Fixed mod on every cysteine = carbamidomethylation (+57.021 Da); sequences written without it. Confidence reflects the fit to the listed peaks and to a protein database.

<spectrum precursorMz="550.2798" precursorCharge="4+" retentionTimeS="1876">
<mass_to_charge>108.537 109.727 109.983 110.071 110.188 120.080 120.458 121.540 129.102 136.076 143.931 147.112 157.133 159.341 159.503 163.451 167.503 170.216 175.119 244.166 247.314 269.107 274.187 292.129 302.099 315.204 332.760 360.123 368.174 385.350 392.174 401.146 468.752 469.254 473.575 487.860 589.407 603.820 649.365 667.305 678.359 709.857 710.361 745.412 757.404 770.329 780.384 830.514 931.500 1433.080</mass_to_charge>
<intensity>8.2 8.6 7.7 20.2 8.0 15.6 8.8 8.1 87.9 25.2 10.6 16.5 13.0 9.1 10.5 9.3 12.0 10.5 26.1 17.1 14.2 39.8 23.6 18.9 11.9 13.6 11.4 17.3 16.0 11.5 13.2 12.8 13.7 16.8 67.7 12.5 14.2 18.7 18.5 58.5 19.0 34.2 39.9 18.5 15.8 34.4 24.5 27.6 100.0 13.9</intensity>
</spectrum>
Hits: {"LTHDAELPDM(+15.99)KPGQFVEVR": "90%"}
PTMs: oxidation on M10
Calculated monoisotopic mass: 2197.0838 Da
Cleavages seen: 7 of 18
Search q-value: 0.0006
Order not fixed by the main ion series: L1-E6, P8-D9, M10-K11, P12-Q14, F15-E17
Fragment assignments:
- 110.071: Imm-H
- 120.080: Imm-F
- 175.119: y1
- 274.187: y2
- 360.123: internal PDM(+15.99)
- 473.575: y12^3
- 603.820: y10^2
- 649.365: y5
- 667.305: b6
- 709.857: y12^2
- 710.361: y12^2 iso1
- 780.384: b7
- 931.500: y8

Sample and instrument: Source organism: Prevotella intermedia ATCC 25611 = DSM 20706. Sample conditions: strain: ATCC 25611; medium: brain-heart infusion and tryptic soy broth with hemin, vitamin K and cysteine; time: 24 h growth. Protease for the digest: trypsin. MS used: Orbitrap Fusion Lumos.